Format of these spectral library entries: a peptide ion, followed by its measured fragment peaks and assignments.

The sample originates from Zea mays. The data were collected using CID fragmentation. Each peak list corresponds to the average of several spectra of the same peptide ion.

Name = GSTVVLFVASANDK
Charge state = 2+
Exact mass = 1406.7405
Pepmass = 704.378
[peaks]
210.083 , 14
228.093 , 12 "b3-H2O"
299.163 , 9
327.161 , 25 "b4-H2O"
345.169 , 22 "b4"
376.173 , 9 "y3"
398.229 , 9
416.240 , 9 "a5"
444.238 , 16 "b5"
447.217 , 16 "y4"
534.241 , 22 "y5"
557.328 , 8 "b6"
579.266 , 11
605.281 , 54 "y6"
648.313 , 12
668.365 , 9
686.372 , 13 "b7-H2O"
706.359 , 18
786.368 , 28
787.385 , 5
803.451 , 7 "b8"
851.412 , 100 "y8"
964.498 , 90 "y9"
1063.562 , 52 "y10"
1156.522 , 32
END
Est. probability: 99%